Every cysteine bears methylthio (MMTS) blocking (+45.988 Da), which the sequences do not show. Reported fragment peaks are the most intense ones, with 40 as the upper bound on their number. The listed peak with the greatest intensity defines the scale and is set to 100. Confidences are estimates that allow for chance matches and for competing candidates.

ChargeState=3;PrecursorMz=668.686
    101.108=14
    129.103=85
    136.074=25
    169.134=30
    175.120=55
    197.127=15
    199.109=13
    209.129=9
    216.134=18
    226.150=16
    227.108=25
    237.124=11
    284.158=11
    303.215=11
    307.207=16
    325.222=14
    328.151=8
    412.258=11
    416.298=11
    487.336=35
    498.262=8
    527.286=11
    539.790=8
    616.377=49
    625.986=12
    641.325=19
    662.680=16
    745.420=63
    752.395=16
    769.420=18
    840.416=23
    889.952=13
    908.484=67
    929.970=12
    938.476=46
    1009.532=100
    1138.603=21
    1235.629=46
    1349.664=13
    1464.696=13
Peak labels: y(8) 1009.532, y(7) 908.484, y(6) 745.420, y(1) 175.120, y(5) 616.377, y(10) 1235.629, y(16)^2+ 938.476, y(4) 487.336, int. PV-CO 169.134, imm. Y 136.074, y(14)^2+ 840.416, int. PVSKDN 641.325, int. SK 216.134, b(7) 769.420, parent-H2O^3+ 662.680, b(7)-NH3 752.395, int. PV 197.127, a(1) 101.108, b(3) 325.222, y(12) 1464.696, y(15)^2+ 889.952, y(11) 1349.664, y(16)-NH3^2+ 929.970, y(16)^3+ 625.986, y(3) 416.298, int. PVSKD 527.286, y(2) 303.215, b(4) 412.258, b(2)-NH3 209.129, int. PET 328.151, b(9)^2+ 498.262
Top candidate: KPVSKDNPETYEEALKR
Estimated confidence: 99%
Molecular formula: C87H142N24O30
Calculated monoisotopic mass: 2003.0324 Da
Cleavages seen: 15 of 16
Precursor neutral mass: 2003.036 Da
Residues the ladder does not order: P8-E9

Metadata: Organism of origin: Solanum tuberosum. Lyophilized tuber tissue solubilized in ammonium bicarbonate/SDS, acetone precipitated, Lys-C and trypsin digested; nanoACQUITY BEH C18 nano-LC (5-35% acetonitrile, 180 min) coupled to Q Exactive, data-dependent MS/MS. Sample conditions: material: tuber tissue. Proteins were digested with trypsin. Data acquired on Q Exactive.